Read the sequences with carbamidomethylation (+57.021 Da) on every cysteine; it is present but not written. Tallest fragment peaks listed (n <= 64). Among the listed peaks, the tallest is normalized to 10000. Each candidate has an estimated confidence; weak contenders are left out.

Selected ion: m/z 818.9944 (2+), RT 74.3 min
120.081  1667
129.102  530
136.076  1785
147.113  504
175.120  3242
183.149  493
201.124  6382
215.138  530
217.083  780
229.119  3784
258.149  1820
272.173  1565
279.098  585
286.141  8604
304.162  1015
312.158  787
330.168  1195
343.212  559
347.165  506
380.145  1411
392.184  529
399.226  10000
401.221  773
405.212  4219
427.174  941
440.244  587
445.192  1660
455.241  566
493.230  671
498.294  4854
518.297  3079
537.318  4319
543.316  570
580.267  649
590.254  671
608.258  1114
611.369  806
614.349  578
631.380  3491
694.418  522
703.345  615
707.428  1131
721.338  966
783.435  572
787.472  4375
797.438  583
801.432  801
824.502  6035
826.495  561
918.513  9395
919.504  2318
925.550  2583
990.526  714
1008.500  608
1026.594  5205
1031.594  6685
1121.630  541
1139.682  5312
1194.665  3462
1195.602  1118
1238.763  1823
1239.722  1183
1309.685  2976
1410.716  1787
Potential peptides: {"(+27.99)-SGLLVLTTPLASLAPR": "80%"}
Precursor neutral mass: 1635.974 Da
Peak identities:
399.226  b4
286.141  b3
824.502  y8
1139.682  y11
1026.594  y10
498.294  b5
175.120  y1
925.550  y9
1238.763  y12
258.149  a3
272.173  y2
343.212  y3
694.418  b7-H2O

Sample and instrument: Source species: Homo sapiens. Experimental condition: material: kidney biopsy, formalin-fixed paraffin-embedded; clinical group: focal segmental glomerulosclerosis (children). enzyme=trypsin. For these measurements the instrument was Q Exactive HF and fragmentation was done by HCD.